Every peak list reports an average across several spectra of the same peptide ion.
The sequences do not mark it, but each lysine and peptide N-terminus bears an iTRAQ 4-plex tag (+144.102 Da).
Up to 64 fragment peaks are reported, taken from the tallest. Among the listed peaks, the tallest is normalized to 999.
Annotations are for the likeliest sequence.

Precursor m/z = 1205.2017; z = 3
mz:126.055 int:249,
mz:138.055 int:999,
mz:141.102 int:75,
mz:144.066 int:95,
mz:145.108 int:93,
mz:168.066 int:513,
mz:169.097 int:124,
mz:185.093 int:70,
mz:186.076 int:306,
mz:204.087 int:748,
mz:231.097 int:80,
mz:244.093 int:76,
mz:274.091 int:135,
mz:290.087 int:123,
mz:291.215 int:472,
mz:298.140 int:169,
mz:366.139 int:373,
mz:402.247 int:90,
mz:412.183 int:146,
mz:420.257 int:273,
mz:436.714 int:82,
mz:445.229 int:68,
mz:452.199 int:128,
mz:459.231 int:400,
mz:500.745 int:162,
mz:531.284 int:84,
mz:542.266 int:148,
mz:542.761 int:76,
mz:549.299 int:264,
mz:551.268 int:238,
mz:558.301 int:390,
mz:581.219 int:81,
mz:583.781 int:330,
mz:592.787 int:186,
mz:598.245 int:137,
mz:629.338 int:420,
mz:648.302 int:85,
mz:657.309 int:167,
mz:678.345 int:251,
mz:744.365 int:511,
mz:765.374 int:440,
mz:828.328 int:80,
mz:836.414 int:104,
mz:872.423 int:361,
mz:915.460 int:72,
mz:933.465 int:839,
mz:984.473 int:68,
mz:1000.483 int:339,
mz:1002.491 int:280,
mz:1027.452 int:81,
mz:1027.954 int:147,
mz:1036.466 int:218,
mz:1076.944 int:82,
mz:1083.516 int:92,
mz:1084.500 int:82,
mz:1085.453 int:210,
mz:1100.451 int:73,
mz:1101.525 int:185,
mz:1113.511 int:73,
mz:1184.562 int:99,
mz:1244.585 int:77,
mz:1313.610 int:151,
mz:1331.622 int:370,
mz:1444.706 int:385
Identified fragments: y1 +K at 291.22 | y2 +E at 420.26 | y3 +E at 549.30 | y4 +E at 678.35 | y5 +S at 765.37 | y6 +A at 836.41 | y7 +P at 933.47 | y18^2 at 1085.45 | b3 +QAD at 459.23 | b4 +V at 558.30 | b5 +A at 629.34 | b6 +D at 744.37 | b7 +Q at 872.42 | b8 +Q at 1000.48 | b9 +T at 1101.53 | b11 +TE at 1331.62 | b12 +L at 1444.71 | y2-H2O at 402.25 | y3-H2O at 531.28 | y7-H2O at 915.46 | y8-H3PO4 at 1002.49 | y10-H3PO4 at 1244.59 | y18-H3PO4^2 at 1036.47 | y18-NH3^2 at 1076.94 | b9-H2O at 1083.52 | b9-NH3 at 1084.50 | b10-H2O at 1184.56 | b11-H2O at 1313.61 | int(PA-CO) at 141.10 | int(PA) at 169.10 | int(TE) at 231.10 | int(DQ) at 244.09 | int(PAE) at 298.14 | int(PAEN) at 412.18 | int(TTEL) at 445.23 | int(PAENGE) at 598.25 | cleaved tag at 145.11
Best hit: QADVADQQTTELPAENGETENQS[Phospho]PASEEEK, 99%
Mods: phosphorylation on S23 | Elemental formula: C138[13C]6H230N39[15N]2O65P | Share of listed intensity explained: 59% | Cleavages seen: 16 of 29 | Taxon: Mus musculus | Order taken from the database: Q1-D3, T10-E11, P13-S23

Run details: The analysed material came from Mus musculus. Fragmentation used: HCD.